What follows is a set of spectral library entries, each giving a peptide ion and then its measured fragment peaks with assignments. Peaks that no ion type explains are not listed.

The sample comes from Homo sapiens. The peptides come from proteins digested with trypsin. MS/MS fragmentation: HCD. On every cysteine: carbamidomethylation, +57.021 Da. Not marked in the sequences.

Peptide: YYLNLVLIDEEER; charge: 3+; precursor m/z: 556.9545
136.076, 20 (imm(Y))
158.093, 2 (y1-17)
175.120, 13 (y1)
185.166, 3 (int. LV-28)
199.181, 12 (int. LI-28)
200.140, 3 (int. LN-28)
201.124, 3 (int. ID-28)
213.160, 3 (int. LV)
217.083, 2 (int. DE-28)
227.176, 3 (int. LI)
228.135, 11 (int. LN)
229.119, 4 (int. ID)
245.078, 4 (int. DE)
249.161, 3 (int. YL-28)
277.156, 4 (int. YL)
287.136, 2 (y2-17)
299.140, 14 (a2)
304.163, 18 (y2)
327.136, 12 (b2)
327.203, 5 (int. NLV)
341.220, 7 (int. LNL)
342.206, 2 (int. LID)
374.121, 2 (int. DEE)
391.199, 16 (int. YLN)
395.683, 2 (y6^2+)
415.193, 2 (y3-18)
433.206, 14 (y3)
440.220, 8 (b3)
440.287, 3 (int. LNLV)
504.284, 8 (int. YLNL)
526.272, 2 (a4)
537.236, 4 (b4-17)
544.239, 6 (y4-18)
554.263, 16 (b4)
562.249, 37 (y4)
639.352, 9 (a5)
650.321, 8 (b5-17)
659.267, 3 (y5-18)
660.254, 4 (y5-17)
667.348, 27 (b5)
677.276, 100 (y5)
738.421, 2 (a6)
749.390, 10 (b6-17)
766.415, 10 (b6)
772.348, 2 (y6-18)
790.360, 57 (y6)
862.473, 4 (b7-17)
879.504, 3 (b7)
885.427, 2 (y7-18)
886.428, 2 (y7-18 iso1)
903.445, 64 (y7)
1002.513, 4 (y8)
Posterior probability: 99%

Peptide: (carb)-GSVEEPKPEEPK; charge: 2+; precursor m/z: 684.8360
102.055, 8 (imm(E))
129.102, 27 (y1-18)
130.086, 9 (y1-17)
147.112, 30 (y1)
187.107, 28 (int. SV)
188.066, 11 (b2)
226.154, 34 (y2-18)
229.117, 9 (int. VE)
244.165, 100 (y2)
259.092, 12 (int. EE)
259.139, 14 (a3)
269.124, 34 (b3-18)
287.134, 40 (b3)
355.197, 11 (y3-18)
356.142, 6 (int. EEP)
416.176, 23 (b4)
468.243, 5 (y8-18^2+)
541.774, 10 (y9^2+)
581.292, 33 (y5-18)
591.303, 11 (y10^2+)
599.303, 31 (y5)
634.817, 7 (y11^2+)
675.828, 11 (prec-18^2+)
676.323, 67 (prec-17^2+)
727.398, 6 (y6)
824.449, 67 (y7)
849.406, 12 (b8-18)
935.477, 8 (y8-18)
953.495, 16 (y8)
1064.518, 6 (y9-18)
1082.529, 34 (y9)
1108.469, 7 (b10-17)
1125.499, 14 (b10)
Posterior probability: 99%

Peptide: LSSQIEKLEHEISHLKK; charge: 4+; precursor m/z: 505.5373
129.102, 100 (y1-18)
130.086, 20 (y1-17)
147.076, 23 (int. SS-28)
147.112, 35 (y1)
157.060, 5 (int. SS-18)
173.128, 40 (a2)
175.071, 18 (int. SS)
201.123, 24 (b2)
214.155, 8 (int. QI-28)
215.139, 12 (int. IE-28)
216.097, 45 (int. SQ)
225.098, 12 (int. SH)
225.123, 5 (int. IE-18)
240.133, 13 (int. EK-18)
242.149, 5 (int. QI)
242.186, 13 (int. KL)
243.133, 8 (int. IE)
251.149, 9 (int. HL)
257.197, 8 (y2-18)
258.144, 5 (int. EK)
267.108, 9 (int. EH)
275.207, 36 (y2)
285.119, 14 (int. SSQ-18)
303.129, 19 (int. SSQ)
329.181, 6 (int. SQI)
338.181, 21 (int. ISH)
371.227, 9 (int. IEK)
380.192, 5 (int. LEH)
388.291, 15 (y3)
416.213, 11 (b4)
451.266, 5 (int. ISHL)
466.276, 5 (int. SHLK)
467.224, 5 (int. HEIS)
496.286, 22 (y8^2+)
509.235, 5 (int. LEHE)
525.350, 10 (y4)
529.301, 6 (b5)
535.310, 6 (y13^3+)
551.804, 5 (y9-18^2+)
594.372, 5 (y5-18)
607.006, 14 (y15^3+)
612.381, 28 (y5)
617.349, 15 (y10^2+)
636.016, 25 (y16^3+)
681.397, 26 (y11^2+)
725.465, 28 (y6)
736.915, 15 (y12-18^2+)
745.921, 30 (y12^2+)
793.447, 6 (y13-18^2+)
802.461, 45 (y13^2+)
816.420, 6 (b14^2+)
854.508, 23 (y7)
857.489, 7 (y14-18^2+)
857.977, 14 (y14-17^2+)
866.489, 9 (y14^2+)
991.566, 16 (y8)
1120.608, 13 (y9)
1233.690, 12 (y10)
Posterior probability: 99%